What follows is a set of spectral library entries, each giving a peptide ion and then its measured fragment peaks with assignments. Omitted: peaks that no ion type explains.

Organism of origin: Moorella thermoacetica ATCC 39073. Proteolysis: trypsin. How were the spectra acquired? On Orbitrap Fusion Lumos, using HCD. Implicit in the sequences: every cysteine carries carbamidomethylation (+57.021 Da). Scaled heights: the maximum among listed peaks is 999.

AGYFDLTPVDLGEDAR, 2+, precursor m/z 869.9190
[120.081] 50 (Imm-F) | [136.076] 287 (Imm-Y) | [175.119] 45 (y1) | [193.097] 31 (internal-GY-CO)
[197.129] 28 (internal-PV) | [215.139] 13 (internal-LT) | [221.092] 22 (internal-GY) | [246.156] 255 (y2)
[263.103] 33 (internal-FD) | [292.129] 121 (b3) | [312.156] 44 (internal-PVD) | [330.166] 16 (internal-DLT)
[361.184] 22 (y3) | [368.160] 19 (internal-GYF) | [376.187] 21 (internal-FDL) | [426.166] 63 (internal-YFD)
[477.233] 17 (y9-H2O 2+) | [483.187] 27 (internal-GYFD) | [486.243] 14 (y9 2+) | [526.231] 15 (a5)
[536.217] 30 (b5-H2O) | [547.247] 56 (y5) | [554.225] 40 (b5) | [639.313] 20 (a6)
[660.331] 247 (y6) | [667.312] 16 (b6) | [750.345] 32 (b7-H2O) | [758.331] 15 (y7-NH3)
[768.355] 18 (b7) | [775.357] 64 (y7) | [874.428] 31 (y8) | [953.471] 23 (y9-H2O)
[954.451] 22 (y9-NH3) | [971.480] 999 (y9) | [1072.527] 337 (y10) | [1167.596] 20 (y11-H2O)
[1185.614] 148 (y11) | [1282.626] 20 (y12-H2O) | [1300.640] 159 (y12) | [1447.707] 50 (y13)
How sure: 99%

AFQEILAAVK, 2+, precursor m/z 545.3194
[120.081] 518 (Imm-F) | [129.102] 280 (y1-H2O) | [130.087] 308 (y1-NH3) | [147.113] 392 (y1)
[191.118] 999 (a2) | [219.113] 203 (b2) | [246.181] 185 (y2) | [258.108] 115 (internal-QE)
[276.135] 98 (internal-FQ) | [317.219] 203 (y3) | [347.172] 91 (b3) | [371.193] 76 (internal-QEI)
[388.254] 328 (y4) | [427.260] 529 (y8-H2O 2+) | [476.215] 78 (b4) | [501.343] 391 (y5)
[614.424] 300 (y6) | [743.466] 663 (y7) | [854.497] 364 (y8-NH3) | [871.523] 545 (y8)
How sure: 99%